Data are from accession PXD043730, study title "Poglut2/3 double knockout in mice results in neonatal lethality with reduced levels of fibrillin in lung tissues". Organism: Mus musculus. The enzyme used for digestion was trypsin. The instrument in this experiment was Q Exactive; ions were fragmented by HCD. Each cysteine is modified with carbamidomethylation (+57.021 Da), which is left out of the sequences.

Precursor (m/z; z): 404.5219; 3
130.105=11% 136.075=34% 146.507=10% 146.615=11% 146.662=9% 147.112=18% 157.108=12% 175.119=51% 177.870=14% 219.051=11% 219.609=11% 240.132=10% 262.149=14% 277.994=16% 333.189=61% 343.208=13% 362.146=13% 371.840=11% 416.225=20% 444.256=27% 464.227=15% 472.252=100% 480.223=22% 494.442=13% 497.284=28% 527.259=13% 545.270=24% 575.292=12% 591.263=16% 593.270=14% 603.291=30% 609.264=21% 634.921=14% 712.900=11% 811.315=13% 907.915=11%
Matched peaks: 175.12 y1 +R, 262.15 y2 +S, 333.19 y3 +A, 480.22 y4 +M(+15.99), 609.26 y5 +E, 343.21 b3 +RVS, 472.25 b4 +E, 603.29 b5 +M, 157.11 y1-H2O, 416.23 y4-CH4SO, 545.27 y5-CH4SO, 362.15 y6-NH3^2, 444.26 a4, 575.29 a5
What it could be:
  RVSEMEM(+15.99)ASR (90%)
  RVSEM(+15.99)EMASR (5%)
These differ only in where the modification sits.
PTMs: oxidation on M7; Elemental formula: C46H82N16O18S2; Calculated monoisotopic mass: 1210.5434 Da; Mass error: +0.4 ppm; Share of listed intensity explained: 57%; Backbone bonds with an ion: 7 of 9; Precursor neutral mass: 1210.544 Da